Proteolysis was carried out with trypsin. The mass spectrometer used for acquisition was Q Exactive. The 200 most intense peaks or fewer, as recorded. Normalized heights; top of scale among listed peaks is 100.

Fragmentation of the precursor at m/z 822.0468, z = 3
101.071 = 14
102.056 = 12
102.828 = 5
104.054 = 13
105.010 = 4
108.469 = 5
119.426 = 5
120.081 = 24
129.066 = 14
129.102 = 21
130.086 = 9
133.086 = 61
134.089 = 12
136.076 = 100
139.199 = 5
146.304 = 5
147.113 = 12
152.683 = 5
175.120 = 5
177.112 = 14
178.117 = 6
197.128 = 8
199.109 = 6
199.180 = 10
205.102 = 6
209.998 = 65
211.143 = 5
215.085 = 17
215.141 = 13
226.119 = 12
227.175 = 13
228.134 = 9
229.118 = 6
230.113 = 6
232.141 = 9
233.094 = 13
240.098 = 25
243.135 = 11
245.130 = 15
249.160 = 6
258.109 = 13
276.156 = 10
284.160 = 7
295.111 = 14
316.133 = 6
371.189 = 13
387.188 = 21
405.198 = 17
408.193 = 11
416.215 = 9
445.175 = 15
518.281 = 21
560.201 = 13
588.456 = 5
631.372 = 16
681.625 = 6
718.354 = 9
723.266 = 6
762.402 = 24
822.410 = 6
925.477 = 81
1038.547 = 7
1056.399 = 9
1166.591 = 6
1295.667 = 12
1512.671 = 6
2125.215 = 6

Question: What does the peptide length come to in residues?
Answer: 20 residues.

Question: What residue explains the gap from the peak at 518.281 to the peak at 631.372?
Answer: Spacing 113.091 -> leucine or isoleucine (L/I), residue mass 113.084.

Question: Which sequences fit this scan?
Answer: MTTPSMEDYIEQIYMLIEEK
Confidence: confident

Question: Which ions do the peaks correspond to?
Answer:
ion	m/z
imm Y	136.076
y7	925.477
int. EQ-H2O	240.098
y6	762.402
y3-H2O	387.188
y4	518.281
y1-H2O	129.102
y3	405.198
b2-H2O	215.085
y5	631.372
int. PSME	445.175
int. ML	245.130
int. YM	295.111
imm Q	101.071
int. LI	227.175
int. EQ	258.109
imm M	104.054
b2	233.094
int. PSMED	560.201
imm E	102.056
y1	147.113
y10	1295.667
int. IE	243.135
int. IYM	408.193
int. LI-CO	199.180
y2	276.156
y1-NH3	130.086
b9	1056.399
y8	1038.547
b3-H2O	316.133
a2	205.102
int. PSMEDY	723.266
int. EQ-CO	230.113
y9	1166.591
int. TP	199.109

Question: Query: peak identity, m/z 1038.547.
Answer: The annotation at m/z 1038.547 is y8, which stands for the last 8 residues (IYMLIEEK), charge 1+.